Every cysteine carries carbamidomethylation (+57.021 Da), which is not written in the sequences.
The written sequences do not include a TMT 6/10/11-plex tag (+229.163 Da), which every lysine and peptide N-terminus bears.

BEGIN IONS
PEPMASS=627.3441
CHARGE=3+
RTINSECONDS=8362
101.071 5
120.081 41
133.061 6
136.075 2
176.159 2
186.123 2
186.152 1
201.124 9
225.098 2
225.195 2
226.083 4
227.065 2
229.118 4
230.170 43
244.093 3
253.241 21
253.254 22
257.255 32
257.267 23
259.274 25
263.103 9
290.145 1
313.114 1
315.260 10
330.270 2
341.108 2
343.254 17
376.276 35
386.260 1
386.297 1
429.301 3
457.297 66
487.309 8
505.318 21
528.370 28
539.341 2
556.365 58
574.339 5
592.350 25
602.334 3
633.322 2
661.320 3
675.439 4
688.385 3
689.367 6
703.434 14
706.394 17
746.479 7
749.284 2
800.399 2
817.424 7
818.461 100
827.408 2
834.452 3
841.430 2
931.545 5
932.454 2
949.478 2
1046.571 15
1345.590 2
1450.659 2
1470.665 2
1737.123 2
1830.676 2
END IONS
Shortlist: {"LNVFDIDQNSEK": "99%"}
Monoisotopic mass: 1879.0093 Da
Mass error: +0.6 ppm
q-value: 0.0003
Protein's organism: Mytilus galloprovincialis
Observed mass: 1879.010 Da
Residues whose order the peaks leave open: none
Ions assigned:
m/z 376.28: y1
m/z 505.32: y2
m/z 592.35: y3
m/z 706.39: y4
m/z 834.45: y5
m/z 949.48: y6
m/z 343.25: b1
m/z 457.30: b2
m/z 556.37: b3
m/z 703.43: b4
m/z 818.46: b5
m/z 931.55: b6
m/z 1046.57: b7
m/z 487.31: y2-H2O
m/z 574.34: y3-H2O
m/z 688.39: y4-H2O
m/z 689.37: y4-NH3
m/z 817.42: y5-NH3
m/z 932.45: y6-NH3
m/z 539.34: b3-NH3
m/z 315.26: a1
m/z 429.30: a2
m/z 528.37: a3
m/z 675.44: a4
m/z 201.12: internal DI-CO
m/z 229.12: internal DI
m/z 244.09: internal DQ
m/z 263.10: internal FD
m/z 101.07: immonium Q
m/z 120.08: immonium F
m/z 230.17: cleaved tag

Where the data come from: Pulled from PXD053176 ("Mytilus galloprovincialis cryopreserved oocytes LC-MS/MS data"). The sample is from Mytilus galloprovincialis. Digestion of the proteins employed trypsin. Measured on LTQ Orbitrap Elite.